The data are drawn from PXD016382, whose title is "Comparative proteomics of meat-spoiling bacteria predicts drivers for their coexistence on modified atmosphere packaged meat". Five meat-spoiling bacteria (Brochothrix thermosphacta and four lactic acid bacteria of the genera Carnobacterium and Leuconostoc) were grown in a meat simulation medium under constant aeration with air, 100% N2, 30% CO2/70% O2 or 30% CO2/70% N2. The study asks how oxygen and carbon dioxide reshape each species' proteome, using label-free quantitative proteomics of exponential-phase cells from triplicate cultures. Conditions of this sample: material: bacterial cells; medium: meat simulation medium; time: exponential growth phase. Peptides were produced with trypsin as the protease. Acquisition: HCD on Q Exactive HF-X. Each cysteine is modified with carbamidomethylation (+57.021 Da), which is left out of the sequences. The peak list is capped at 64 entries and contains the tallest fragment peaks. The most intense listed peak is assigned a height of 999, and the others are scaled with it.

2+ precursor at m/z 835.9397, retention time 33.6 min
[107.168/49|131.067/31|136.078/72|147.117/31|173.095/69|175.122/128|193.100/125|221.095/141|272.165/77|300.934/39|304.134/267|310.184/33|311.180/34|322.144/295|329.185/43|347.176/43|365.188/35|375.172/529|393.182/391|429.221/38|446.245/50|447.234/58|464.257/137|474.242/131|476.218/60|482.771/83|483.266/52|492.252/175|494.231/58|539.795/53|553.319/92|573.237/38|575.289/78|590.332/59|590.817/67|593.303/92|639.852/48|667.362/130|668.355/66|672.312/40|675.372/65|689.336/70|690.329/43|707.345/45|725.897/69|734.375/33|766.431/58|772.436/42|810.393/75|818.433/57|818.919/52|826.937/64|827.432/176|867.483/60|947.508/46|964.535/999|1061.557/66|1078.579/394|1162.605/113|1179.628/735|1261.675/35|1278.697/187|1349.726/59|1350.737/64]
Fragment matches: 175.122 [y1 +R], 553.319 [y4 +SYK], 667.362 [y5 +N], 766.431 [y6 +V], 867.483 [y7 +T], 964.535 [y8 +P], 482.771 [y8 2+], 1078.579 [y9 +N], 539.795 [y9 2+], 1179.628 [y10 +T], 1278.697 [y11 +V], 639.852 [y11 2+], 1349.726 [y12 +A], 675.372 [y12 2+], 725.897 [y13 2+ +T], 221.095 [b2 +GY], 322.144 [b3 +T], 393.182 [b4 +A], 492.252 [b5 +V], 593.303 [b6 +T], 707.345 [b7 +N], 947.508 [y8-NH3], 1061.557 [y9-NH3], 1162.605 [y10-NH3], 1261.675 [y11-NH3], 304.134 [b3-H2O], 375.172 [b4-H2O], 474.242 [b5-H2O], 575.289 [b6-H2O], 689.336 [b7-H2O], 193.100 [a2], 365.188 [a4], 464.257 [a5], 826.937 [p-H2O 2+], 827.432 [p-NH3 2+], 173.095 [int TA], 272.165 [int TAV], 136.078 [Imm-Y], 1350.737 [y12 isotope]
Peptide: GYTAVTNPTVNSYKR
Assignment confidence: 0.99
Mods: none
Molecular formula: C73H115N21O24
Precursor mass error: +13.4 ppm
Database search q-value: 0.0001
Precursor neutral mass: 1669.865 Da